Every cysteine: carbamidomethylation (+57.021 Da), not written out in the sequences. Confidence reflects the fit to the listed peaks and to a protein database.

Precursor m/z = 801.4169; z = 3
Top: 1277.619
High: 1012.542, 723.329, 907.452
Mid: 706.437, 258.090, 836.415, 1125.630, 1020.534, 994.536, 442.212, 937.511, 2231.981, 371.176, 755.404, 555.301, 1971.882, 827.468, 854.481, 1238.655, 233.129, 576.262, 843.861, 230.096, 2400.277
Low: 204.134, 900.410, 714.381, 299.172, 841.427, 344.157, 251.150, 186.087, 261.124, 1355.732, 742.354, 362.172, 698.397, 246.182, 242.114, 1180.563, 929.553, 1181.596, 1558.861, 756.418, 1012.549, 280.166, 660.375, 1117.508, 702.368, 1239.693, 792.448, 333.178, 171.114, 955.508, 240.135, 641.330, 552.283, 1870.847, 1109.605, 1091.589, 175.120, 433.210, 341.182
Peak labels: {"y2": 204.134, "y3": 333.178, "y5": 576.262, "y6": 723.329, "y6 2+": 362.172, "y7": 836.415, "y8": 907.452, "y9": 1020.534, "y10": 1180.563, "y11": 1277.619, "b2": 186.087, "b3": 299.172, "b8": 755.404, "b9": 854.481, "b11": 1012.542, "b12": 1125.630, "b7-NH3 2+": 341.182, "b10-H2O": 937.511, "b11-H2O": 994.536, "internal GI": 171.114, "internal PC-CO": 230.096, "internal PC": 258.090, "internal IPC": 371.176, "internal PCLA": 442.212, "internal PCLAIF": 702.368}
Ranked matches:
1. NALKAEAGVTGIPCLAIFNEEGK (prob. 99%)
PTMs: only the fixed ones
Calculated monoisotopic mass: 2401.2311 Da
Precursor mass error: -0.9 ppm
Backbone bonds with an ion: 14 of 22
Observed mass: 2401.229 Da

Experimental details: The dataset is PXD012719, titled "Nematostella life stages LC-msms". This one is from Nematostella vectensis. The proteins were cleaved with trypsin. The experiment used Q Exactive as its mass spectrometer. These are deconvoluted peaks, so an ion of higher charge, the precursor included, can appear at its 1+ m/z.